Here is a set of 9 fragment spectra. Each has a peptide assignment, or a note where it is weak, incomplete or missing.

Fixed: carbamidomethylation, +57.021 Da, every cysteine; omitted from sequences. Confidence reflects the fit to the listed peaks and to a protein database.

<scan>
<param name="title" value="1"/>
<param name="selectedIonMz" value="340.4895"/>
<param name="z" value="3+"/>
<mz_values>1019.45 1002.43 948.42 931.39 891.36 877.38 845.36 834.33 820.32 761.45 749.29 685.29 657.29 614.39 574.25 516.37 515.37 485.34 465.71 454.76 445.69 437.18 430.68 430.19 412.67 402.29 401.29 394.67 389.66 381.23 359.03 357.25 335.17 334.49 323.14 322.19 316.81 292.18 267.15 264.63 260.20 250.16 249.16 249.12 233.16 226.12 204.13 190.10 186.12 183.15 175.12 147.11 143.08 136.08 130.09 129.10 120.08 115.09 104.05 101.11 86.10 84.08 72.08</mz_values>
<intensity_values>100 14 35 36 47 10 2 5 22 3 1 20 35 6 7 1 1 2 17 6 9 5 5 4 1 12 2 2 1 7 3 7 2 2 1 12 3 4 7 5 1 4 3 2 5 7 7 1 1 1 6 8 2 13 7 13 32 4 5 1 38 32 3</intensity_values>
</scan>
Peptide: AAVYLEMGK and a calcium ion in place of two protons (+37.947 Da), position not fixed by the fragments
Confidence: 90%
Ion assignments: {"imm(V)": 72.08, "imm(K-NH3)": 84.08, "imm(L/I)": 86.10, "imm(K)": 101.11, "imm(M)": 104.05, "a2": 115.09, "y1-H2O": 129.10, "y1-NH3": 130.09, "imm(Y)": 136.08, "b2": 143.08, "y1": 147.11, "y2-H2O": 186.12, "y2": 204.13, "y8(3+)": 316.81, "precursor-H2O(3+)": 334.49, "y3": 335.17, "y6(2+)": 389.66, "y7-H2O(2+)": 430.19, "y7-NH3(2+)": 430.68, "y8-H2O(2+)": 465.71, "a6": 657.29, "b6": 685.29, "y7": 877.38, "y8-NH3": 931.39, "y8": 948.42, "precursor": 1019.45}

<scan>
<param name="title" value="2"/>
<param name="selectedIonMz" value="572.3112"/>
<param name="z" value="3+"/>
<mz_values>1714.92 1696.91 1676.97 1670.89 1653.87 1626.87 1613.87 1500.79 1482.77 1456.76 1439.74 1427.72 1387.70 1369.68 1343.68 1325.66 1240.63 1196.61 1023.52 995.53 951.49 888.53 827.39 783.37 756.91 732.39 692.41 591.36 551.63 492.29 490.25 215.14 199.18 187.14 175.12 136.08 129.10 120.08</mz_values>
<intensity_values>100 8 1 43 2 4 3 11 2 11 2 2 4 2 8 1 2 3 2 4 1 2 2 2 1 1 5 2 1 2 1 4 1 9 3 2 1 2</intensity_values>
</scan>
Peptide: TLLFGEKPVTVFGIR + a calcium ion in place of two protons (+37.947 Da) (site open)
Confidence: 90%
Ion assignments: {"imm(F)": 120.08, "y1": 175.12, "a2": 187.14, "b2": 215.14, "y4": 492.29, "y5": 591.36, "y6": 692.41, "b7": 827.39, "y8": 888.53, "a9": 995.53, "b9": 1023.52, "y11": 1240.63, "y12-H2O": 1369.68, "y12": 1387.70, "b13": 1427.72, "y13-H2O": 1482.77, "y13": 1500.79, "y14": 1613.87, "precursor": 1714.92}

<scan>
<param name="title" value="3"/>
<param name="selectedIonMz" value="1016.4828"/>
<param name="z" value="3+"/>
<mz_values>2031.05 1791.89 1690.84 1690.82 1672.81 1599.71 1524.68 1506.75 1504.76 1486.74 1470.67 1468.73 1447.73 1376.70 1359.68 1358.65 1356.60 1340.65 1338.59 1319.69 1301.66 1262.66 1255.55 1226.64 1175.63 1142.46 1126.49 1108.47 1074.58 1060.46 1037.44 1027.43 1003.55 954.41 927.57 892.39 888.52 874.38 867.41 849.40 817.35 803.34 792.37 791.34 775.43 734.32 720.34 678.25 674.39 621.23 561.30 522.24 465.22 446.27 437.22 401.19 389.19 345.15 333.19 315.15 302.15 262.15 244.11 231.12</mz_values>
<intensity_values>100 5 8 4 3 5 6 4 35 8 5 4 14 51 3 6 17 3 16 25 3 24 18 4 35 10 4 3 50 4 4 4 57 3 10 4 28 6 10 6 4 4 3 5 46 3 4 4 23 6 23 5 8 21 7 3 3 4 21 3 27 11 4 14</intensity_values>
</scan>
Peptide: MVAYGPTFCDITWGAGGSTADLTLDIASR as its M+1 isotope
Confidence: 99%
Elemental formula: C133H204N34O44S2; Theoretical neutral mass: 3045.4212 Da; Stretches of unproven order: M1-V2, P6-T7, S28-R29
Ion assignments: {"b2": 231.12, "internal WG": 244.11, "y2": 262.15, "b3": 302.15, "internal WGA": 315.15, "y3": 333.19, "internal TWG": 345.15, "a4": 437.22, "y4": 446.27, "b4": 465.22, "b5": 522.24, "y5": 561.30, "internal PTFCD": 621.23, "y6": 674.39, "b7": 720.34, "internal PTFCDI": 734.32, "y7": 775.43, "b8-H2O": 849.40, "b8": 867.41, "y8": 888.52, "y9": 1003.55, "b9": 1027.43, "y10": 1074.58, "b10": 1142.46, "y11": 1175.63, "b11": 1255.55, "y12": 1262.66, "y13-H2O": 1301.66, "y13": 1319.69, "b12-H2O": 1338.59, "b12": 1356.60, "y14-NH3": 1359.68, "y14": 1376.70, "y15": 1447.73, "y16-H2O": 1486.74, "y16": 1504.76, "b14": 1599.71, "y17": 1690.84, "y18": 1791.89}

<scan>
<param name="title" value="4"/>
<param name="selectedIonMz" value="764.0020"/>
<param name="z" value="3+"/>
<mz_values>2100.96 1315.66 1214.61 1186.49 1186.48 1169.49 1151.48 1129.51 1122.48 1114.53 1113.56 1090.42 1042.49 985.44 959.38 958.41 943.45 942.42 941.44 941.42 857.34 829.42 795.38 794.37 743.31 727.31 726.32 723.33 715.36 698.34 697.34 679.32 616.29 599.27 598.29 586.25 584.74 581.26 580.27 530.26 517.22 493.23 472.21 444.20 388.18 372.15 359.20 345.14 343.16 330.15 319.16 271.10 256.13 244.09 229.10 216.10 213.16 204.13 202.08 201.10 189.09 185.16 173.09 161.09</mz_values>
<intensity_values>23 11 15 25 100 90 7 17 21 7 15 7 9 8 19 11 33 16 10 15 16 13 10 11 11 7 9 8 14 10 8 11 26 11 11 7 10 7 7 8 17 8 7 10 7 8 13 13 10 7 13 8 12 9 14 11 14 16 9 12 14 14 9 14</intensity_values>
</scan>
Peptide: ATTNEVVSNSTPMTNGGYM[Oxidation]N[Deamidated]GK
Confidence: 95%
Elemental formula: C92H148N26O38S2; Theoretical neutral mass: 2288.9889 Da; Error: -2.1 ppm; Stretches of unproven order: A1-T2, T3-N4, S8-T11, P12-T14, G16-M19, G21-K22
Ion assignments: {"b2": 173.09, "y2": 204.13, "b3-H2O": 256.13, "y3": 319.16, "internal TPM": 330.15, "internal NEV": 343.16, "internal TNE": 345.14, "y7(2+)": 372.15, "b4": 388.18, "b5": 517.22, "y11-H2O(2+)": 584.74, "b6-H2O": 598.29, "b6-NH3": 599.27, "b6": 616.29, "b7-H2O": 697.34, "b7-NH3": 698.34, "b7": 715.36, "y7": 743.31, "y8": 857.34, "b10-H2O": 985.44, "y11-CH4SO": 1122.48, "y11": 1186.49}

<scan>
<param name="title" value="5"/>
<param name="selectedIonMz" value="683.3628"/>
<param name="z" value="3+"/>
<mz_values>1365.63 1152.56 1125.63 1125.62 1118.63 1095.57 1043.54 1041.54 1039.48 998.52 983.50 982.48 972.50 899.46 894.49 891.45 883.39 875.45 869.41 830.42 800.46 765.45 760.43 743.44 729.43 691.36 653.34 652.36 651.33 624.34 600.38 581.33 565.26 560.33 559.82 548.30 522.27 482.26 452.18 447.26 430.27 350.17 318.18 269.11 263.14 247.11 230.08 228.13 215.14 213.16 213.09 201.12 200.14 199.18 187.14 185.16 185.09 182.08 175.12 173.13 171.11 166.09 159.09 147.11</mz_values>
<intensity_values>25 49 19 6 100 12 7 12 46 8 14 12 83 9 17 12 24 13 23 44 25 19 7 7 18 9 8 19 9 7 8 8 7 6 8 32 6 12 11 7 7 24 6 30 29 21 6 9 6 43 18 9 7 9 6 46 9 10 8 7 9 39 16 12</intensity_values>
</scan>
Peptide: LVDSYLAEIAPDANLDLSK as its M+1 isotope
Confidence: 85%
Elemental formula: C91H147N21O32; Theoretical neutral mass: 2046.0521 Da; Protein: BTB/POZ domain-containing protein At5g48800 (At5g48800, Q9FKB6); Stretches of unproven order: L1-V2, D3-L6, A7-E8, A13-S18
Ion assignments: {"y1": 147.11, "a2": 185.16, "b2": 213.16, "y10(2+)": 522.27, "b6": 691.36, "y7": 760.43, "y8": 875.45, "b8": 891.45, "y9": 972.50, "y10": 1043.54}

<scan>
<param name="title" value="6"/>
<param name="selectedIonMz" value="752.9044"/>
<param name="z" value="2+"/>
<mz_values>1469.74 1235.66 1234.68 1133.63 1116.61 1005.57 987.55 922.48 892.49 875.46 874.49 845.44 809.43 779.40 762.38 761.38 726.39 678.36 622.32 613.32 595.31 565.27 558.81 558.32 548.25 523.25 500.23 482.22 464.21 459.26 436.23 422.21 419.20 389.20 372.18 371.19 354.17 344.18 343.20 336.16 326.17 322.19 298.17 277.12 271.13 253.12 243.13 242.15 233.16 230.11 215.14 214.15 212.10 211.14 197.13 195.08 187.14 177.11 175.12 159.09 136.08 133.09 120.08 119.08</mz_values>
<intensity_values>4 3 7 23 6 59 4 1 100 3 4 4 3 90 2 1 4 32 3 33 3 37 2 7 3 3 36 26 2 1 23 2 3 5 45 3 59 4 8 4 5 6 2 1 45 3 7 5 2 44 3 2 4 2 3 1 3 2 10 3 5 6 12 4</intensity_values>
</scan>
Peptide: [Formyl]-EITQLLTLENFR
Confidence: 90%
Elemental formula: C67H109N17O22; Theoretical neutral mass: 1503.7933 Da; Error: +0.6 ppm; Stretches of unproven order: E1-I2
Ion assignments: {"imm(F)": 120.08, "y1": 175.12, "internal IT-CO": 187.14, "internal IT-H2O": 197.13, "internal TQ-H2O": 212.10, "internal QL-CO": 214.15, "internal IT": 215.14, "internal TQ": 230.11, "internal QL": 242.15, "a2": 243.13, "b2-H2O": 253.12, "b2": 271.13, "y2": 322.19, "internal ITQ": 343.20, "a3": 344.18, "b3-H2O": 354.17, "b3": 372.18, "y3-NH3": 419.20, "y3": 436.23, "b4-H2O": 482.22, "b4": 500.23, "y4-NH3": 548.25, "y9-H2O(2+)": 558.32, "y9-NH3(2+)": 558.81, "y4": 565.27, "b5-H2O": 595.31, "b5": 613.32, "y5": 678.36, "y6-NH3": 762.38, "y6": 779.40, "b7-H2O": 809.43, "y7-NH3": 875.46, "y7": 892.49, "y8-H2O": 987.55, "y8": 1005.57, "y9-NH3": 1116.61, "y9": 1133.63, "y10": 1234.68}

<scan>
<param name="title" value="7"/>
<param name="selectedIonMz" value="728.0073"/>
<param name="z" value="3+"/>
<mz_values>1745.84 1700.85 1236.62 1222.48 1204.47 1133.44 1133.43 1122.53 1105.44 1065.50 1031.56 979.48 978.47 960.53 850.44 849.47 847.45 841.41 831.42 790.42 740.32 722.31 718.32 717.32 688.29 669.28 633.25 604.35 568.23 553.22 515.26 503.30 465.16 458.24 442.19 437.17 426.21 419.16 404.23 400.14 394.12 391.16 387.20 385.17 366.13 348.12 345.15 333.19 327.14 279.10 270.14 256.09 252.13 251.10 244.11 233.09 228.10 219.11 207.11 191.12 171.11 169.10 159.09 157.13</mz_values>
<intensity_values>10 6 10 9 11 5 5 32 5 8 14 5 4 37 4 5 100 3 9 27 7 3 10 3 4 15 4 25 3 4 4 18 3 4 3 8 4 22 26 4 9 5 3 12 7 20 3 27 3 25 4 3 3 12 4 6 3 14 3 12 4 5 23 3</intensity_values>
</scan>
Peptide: YDSAPATDGS[Formyl]GTALGWTVAWK
Confidence: 50%
Could also be: YDSAPATDGSGT[Formyl]ALGWTVAWK, probability 30%; YDSAPAT[Formyl]DGSGTALGWTVAWK, probability 5%
Protein: Streptavidin (P22629)
Ion assignments (top candidate): {"imm(W)": 159.09, "internal AP": 169.10, "internal LG": 171.11, "internal GW": 244.11, "a2": 251.10, "internal PAT-H2O": 252.13, "internal PAT": 270.14, "b2": 279.10, "internal GWT-H2O": 327.14, "y2": 333.19, "internal GWT": 345.15, "b3-H2O": 348.12, "b3": 366.13, "internal PATD": 385.17, "y3-NH3": 387.20, "y3": 404.23, "b4-H2O": 419.16, "b4": 437.17, "internal PATDG": 442.19, "internal LGWT": 458.24, "y4": 503.30, "y5": 604.35, "b7-H2O": 688.29, "y6": 790.42, "y7": 847.45, "y8": 960.53, "y9": 1031.56, "b12-H2O": 1133.44, "b13-H2O": 1204.47, "b13": 1222.48, "y17": 1745.84}

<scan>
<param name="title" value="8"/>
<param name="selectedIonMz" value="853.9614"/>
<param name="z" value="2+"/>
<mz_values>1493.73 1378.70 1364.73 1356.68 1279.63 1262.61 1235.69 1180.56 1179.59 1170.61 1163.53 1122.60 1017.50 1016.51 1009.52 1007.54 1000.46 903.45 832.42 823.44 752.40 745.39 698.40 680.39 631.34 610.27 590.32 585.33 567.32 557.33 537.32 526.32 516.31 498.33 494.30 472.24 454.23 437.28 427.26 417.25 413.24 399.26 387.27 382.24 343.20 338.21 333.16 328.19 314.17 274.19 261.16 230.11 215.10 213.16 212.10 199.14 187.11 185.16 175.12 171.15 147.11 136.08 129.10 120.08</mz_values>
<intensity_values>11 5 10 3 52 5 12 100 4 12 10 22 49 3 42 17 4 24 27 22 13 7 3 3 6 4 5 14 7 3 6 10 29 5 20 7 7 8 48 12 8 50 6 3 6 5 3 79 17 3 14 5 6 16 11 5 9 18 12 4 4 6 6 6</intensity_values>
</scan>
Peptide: GTALELLWASQHPGVK
Confidence: 99%
Elemental formula: C78H123N21O22; Theoretical neutral mass: 1705.9152 Da; Error: -4.0 ppm; Stretches of unproven order: G1-A3, S10-Q11, H12-V15
Ion assignments: {"y1-H2O": 129.10, "y1": 147.11, "b3-H2O": 212.10, "b3": 230.11, "internal ALE": 314.17, "b4": 343.20, "internal ALEL": 427.26, "b5-H2O": 454.23, "b5": 472.24, "y5": 537.32, "a6": 557.33, "b6-H2O": 567.32, "b6": 585.33, "b7-H2O": 680.39, "b7": 698.40, "y7": 752.40, "y8": 823.44, "y9": 1009.52, "y10": 1122.60, "b11": 1170.61, "y11": 1235.69, "y12": 1364.73}

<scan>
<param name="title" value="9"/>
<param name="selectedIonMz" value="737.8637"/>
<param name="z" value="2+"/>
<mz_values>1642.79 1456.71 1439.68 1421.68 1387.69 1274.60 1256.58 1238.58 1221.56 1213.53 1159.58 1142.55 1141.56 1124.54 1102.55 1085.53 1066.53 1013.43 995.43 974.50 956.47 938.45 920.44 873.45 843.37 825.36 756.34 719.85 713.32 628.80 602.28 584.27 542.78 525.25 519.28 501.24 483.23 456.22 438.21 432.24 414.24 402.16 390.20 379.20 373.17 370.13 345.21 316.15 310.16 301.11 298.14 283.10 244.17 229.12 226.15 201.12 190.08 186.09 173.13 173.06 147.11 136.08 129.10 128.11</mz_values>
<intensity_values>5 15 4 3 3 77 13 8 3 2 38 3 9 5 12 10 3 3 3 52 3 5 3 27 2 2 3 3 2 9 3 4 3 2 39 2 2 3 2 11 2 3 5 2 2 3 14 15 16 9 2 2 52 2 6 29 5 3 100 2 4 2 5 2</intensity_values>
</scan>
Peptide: SIDGQTK[Biotin]SSTPK
Confidence: 90%
Elemental formula: C61H103N17O23S; Theoretical neutral mass: 1473.7133 Da; Error: -0.3 ppm; Protein: PHD finger protein ALFIN-LIKE 2 (AL2, Q9SRM4); Stretches of unproven order: none
Ion assignments: {"y1-H2O": 129.10, "y1": 147.11, "internal DG": 173.06, "a2": 173.13, "internal GQ": 186.09, "b2": 201.12, "y2-H2O": 226.15, "internal ID": 229.12, "y2": 244.17, "b3-H2O": 298.14, "internal DGQ": 301.11, "b3": 316.15, "y3": 345.21, "b4": 373.17, "internal DGQT": 402.16, "y4-H2O": 414.24, "y4": 432.24, "b5": 501.24, "y5": 519.28, "y8-H2O(2+)": 542.78, "b6-H2O": 584.27, "y10-H2O(2+)": 628.80, "y6": 873.45, "b7-H2O": 938.45, "y7": 974.50, "y8-NH3": 1085.53, "y8": 1102.55, "y9-H2O": 1141.56, "y9-NH3": 1142.55, "y9": 1159.58, "y10-H2O": 1256.58, "y10": 1274.60, "y11": 1387.69}

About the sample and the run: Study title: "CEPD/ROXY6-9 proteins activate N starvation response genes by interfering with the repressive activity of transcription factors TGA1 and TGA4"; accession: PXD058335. Species: Arabidopsis thaliana. The sample was digested using trypsin. MS/MS acquired on Q Exactive HF. Note that fragments of known charge are reported as if singly charged.